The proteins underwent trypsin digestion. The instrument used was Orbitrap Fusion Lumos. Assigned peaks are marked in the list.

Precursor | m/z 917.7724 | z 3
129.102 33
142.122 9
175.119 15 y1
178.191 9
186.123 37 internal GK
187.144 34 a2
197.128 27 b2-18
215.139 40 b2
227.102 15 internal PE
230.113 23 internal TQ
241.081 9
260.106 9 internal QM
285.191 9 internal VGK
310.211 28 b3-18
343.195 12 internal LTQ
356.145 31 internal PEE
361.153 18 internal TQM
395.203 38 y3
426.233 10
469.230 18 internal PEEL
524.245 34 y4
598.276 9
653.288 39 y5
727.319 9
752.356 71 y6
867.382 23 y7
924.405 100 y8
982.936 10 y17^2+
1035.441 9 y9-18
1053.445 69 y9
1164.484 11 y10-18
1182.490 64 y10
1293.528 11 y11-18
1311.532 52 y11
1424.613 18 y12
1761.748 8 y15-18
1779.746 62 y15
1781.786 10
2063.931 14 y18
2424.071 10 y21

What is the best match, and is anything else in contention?
LTLTQMVGKPEELEEEGDVEEGYR
Match confidence: almost certain, 99%

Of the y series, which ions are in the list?
y1, y3, y4, y5, y6, y7, y8, y9, y10, y11, y12, y15, y17, y18 and y21.

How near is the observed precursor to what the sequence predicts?
Error in ppm: -0.1 (calculated m/z 917.7725).

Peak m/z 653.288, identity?
m/z 653.288 is due to y5, that is, the last 5 residues (EEGYR), charge 1+.